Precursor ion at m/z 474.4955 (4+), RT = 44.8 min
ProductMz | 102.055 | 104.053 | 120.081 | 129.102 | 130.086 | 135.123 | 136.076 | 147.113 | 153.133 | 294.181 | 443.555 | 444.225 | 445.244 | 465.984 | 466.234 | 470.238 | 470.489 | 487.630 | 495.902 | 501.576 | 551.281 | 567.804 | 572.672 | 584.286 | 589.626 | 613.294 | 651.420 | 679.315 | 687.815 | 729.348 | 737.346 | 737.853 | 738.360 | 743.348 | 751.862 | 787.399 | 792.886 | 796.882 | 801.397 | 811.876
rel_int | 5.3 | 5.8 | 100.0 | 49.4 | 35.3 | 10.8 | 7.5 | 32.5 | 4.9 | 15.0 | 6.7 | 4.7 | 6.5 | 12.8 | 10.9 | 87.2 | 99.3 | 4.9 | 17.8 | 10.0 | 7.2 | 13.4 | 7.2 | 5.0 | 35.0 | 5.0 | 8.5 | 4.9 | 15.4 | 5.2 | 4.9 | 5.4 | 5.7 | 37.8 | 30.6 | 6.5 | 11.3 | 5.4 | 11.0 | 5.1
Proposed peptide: KDRETMGHRYVEVFK
Match confidence: 0.90
Modifications: none; Formula: C83H131N25O24S; Theoretical neutral mass: 1893.9520 Da; Precursor error: +0.5 ppm; Cleavages seen: 6 of 14; Observed mass: 1893.953 Da
Matched peaks:
mz,ion
102.055,E immonium
104.053,M immonium
120.081,F immonium
129.102,y1-H2O+
130.086,y1-NH3+
136.076,Y immonium
147.113,y1+
294.181,y2+
470.238,parent-NH3++++
470.489,parent-NH3++++ 13C
501.576,b12+++
551.281,y13+++
567.804,y9++
589.626,y14+++
613.294,b5-NH3+
743.348,b6-H2O+
751.862,b12++
792.886,b13-NH3++
801.397,b13++

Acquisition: The sample was taken from Homo sapiens. Proteins were cut into peptides with trypsin. The data were collected using HCD fragmentation.